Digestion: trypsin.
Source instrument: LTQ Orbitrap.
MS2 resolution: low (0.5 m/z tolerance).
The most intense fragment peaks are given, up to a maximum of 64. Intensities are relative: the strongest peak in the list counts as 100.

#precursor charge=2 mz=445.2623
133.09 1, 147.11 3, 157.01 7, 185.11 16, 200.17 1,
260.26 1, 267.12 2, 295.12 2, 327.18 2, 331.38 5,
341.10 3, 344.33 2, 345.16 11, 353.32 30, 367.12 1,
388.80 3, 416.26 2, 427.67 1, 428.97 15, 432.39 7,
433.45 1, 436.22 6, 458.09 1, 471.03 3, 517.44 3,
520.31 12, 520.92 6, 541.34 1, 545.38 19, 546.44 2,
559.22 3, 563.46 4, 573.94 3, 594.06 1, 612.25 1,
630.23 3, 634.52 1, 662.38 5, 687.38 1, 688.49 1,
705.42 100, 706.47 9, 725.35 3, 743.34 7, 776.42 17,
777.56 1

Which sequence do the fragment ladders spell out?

The precursor sits at m/z 445.2623 with charge 2+, so the neutral mass is 888.510 Da.

Stepping through the y ions from the C-terminus, beginning from water plus a proton (19.018):
y1 147.11: +128.09 = K/Q
y3 331.38: +184.27 = a mass that would fit A + L/I, or P + S
y4 432.39: +101.01 = T
y5 545.38: +112.99 = L/I
y6 705.42: +160.04 = C(+57.02)
y7 776.42: +71.00 = A
The gap from the last y ion to the whole peptide (MH+) is 113.10, which corresponds to L/I

b series, read from the N-terminus, beginning at a proton (1.007):
b2 185.11: +184.10 = a mass that would fit A + L/I, or P + S
b3 345.16: +160.05 = C(+57.02)
b5 559.22: +214.06 = a mass that would fit D + V, or L/I + T
b6 630.23: +71.01 = A
b7 743.34: +113.11 = L/I
Whole peptide (MH+, less water) minus the last b ion: 128.17 = K/Q

We match the spectrum to LAC(+57.02)LTAIK, calculated mass 888.510 Da. The masses do not tell L from I or K from Q, so that choice is not read from the ladders.

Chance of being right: 99%
Annotated peaks:
147.11,y1
185.11,b2
331.38,y3
345.16,b3
353.32,y6^2
388.80,y7^2
432.39,y4
433.45,y4+i
436.22,parent-H2O^2
545.38,y5
546.44,y5+i
559.22,b5
630.23,b6
705.42,y6
706.47,y6+i
725.35,b7-H2O
743.34,b7
776.42,y7
777.56,y7+i